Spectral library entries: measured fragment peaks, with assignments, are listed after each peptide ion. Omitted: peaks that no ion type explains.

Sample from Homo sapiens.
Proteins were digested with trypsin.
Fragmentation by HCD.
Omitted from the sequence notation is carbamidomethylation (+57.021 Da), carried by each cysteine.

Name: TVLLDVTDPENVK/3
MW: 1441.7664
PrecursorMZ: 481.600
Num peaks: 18
129.10 22 y1-H2O
130.09 6 y1-NH3
147.11 15 y1
173.13 59 a2
183.11 5 b2-H2O
201.12 37 b2
293.66 45 y5²⁺
314.21 19 b3
341.15 20 internal PEN
342.20 34 internal LLD
360.22 12 y3
440.22 12 internal PENV
489.27 11 y4
524.31 15 b5-H2O
542.32 19 b5
586.32 100 y5
701.35 27 y6
802.40 5 y7
Confidence in the match: very high, 99%

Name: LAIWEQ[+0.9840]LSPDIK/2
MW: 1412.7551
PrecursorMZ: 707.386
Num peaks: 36
129.10 9 y1-H2O
130.09 8 y1-NH3
147.11 19 y1
157.13 25 a2
159.09 37 imm(W)
185.13 65 b2
213.09 11 internal PD
242.19 5 y2-H2O
260.20 40 y2
272.18 17 internal IW-CO
288.13 4 internal WE-CO
298.21 24 b3
300.12 6 internal SPD
300.17 21 internal IW
316.13 17 internal WE
326.17 9 internal PDI
371.21 5 internal AIW
413.20 6 internal LSPD
429.22 8 internal IWE
445.17 10 internal WEQ[+0.9840]
472.28 77 y4
484.29 14 b4
500.26 9 internal AIWE
550.27 11 y9-NH3²⁺
558.79 6 y9²⁺
559.31 54 y5
613.34 5 b5
672.40 38 y6
742.37 7 b6
783.43 9 y7-H2O
801.44 53 y7
912.47 15 y8-H2O
930.48 91 y8
1116.56 100 y9
1229.65 17 y10
1300.68 6 y11
Confidence in the match: very high, 99%